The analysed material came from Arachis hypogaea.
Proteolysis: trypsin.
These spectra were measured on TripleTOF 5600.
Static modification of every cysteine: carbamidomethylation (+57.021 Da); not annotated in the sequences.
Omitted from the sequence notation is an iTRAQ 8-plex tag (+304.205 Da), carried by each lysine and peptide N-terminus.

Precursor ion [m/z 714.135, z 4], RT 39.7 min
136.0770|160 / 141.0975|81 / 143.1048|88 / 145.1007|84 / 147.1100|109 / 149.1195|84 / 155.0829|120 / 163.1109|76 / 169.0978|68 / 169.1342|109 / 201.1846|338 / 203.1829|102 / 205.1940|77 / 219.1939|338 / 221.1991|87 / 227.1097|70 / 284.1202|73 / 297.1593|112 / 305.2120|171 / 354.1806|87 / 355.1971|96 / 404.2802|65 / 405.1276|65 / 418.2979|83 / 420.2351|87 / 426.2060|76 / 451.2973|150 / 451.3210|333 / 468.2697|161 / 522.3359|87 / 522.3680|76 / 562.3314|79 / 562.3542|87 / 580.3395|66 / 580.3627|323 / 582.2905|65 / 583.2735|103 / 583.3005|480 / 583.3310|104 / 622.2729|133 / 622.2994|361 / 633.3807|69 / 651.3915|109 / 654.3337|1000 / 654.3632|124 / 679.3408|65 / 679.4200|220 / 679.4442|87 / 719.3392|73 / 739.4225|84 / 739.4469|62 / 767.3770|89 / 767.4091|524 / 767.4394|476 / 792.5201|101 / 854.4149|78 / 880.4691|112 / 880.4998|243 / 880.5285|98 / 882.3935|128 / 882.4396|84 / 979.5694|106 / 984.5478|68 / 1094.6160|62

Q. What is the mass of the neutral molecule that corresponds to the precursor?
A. Subtract 1.00728 from the m/z and multiply the result by 4: 2852.511 Da.

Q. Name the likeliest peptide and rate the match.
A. YDAIIVDSSDPVGPAQELVEK (prob. 99%)

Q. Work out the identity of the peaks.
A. 654.3337 = b3, 767.4091 = b4, 583.3005 = b2, 451.3210 = y1, 580.3627 = y2, 880.4998 = b5, 679.4200 = y3, 305.2120 = cleaved tag, 468.2697 = b1, 136.0770 = imm Y, 880.4691 = y14++, 979.5694 = b6, 792.5201 = y4, 562.3542 = y2-H2O, 739.4225 = a4, 169.0978 = internal PA, 1094.6160 = b7

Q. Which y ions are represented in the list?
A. y1, y2, y3, y4 and y14.

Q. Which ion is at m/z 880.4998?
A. m/z 880.4998 is identified as b5, representing the first 5 residues (YDAII), charge 1+.

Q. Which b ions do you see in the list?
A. b1, b2, b3, b4, b5, b6 and b7.

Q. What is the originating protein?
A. PABS domain-containing protein (Ahy_A07g034027, A0A445CB10), residues 230 to 250 (not unique: other genes encoding it, 1).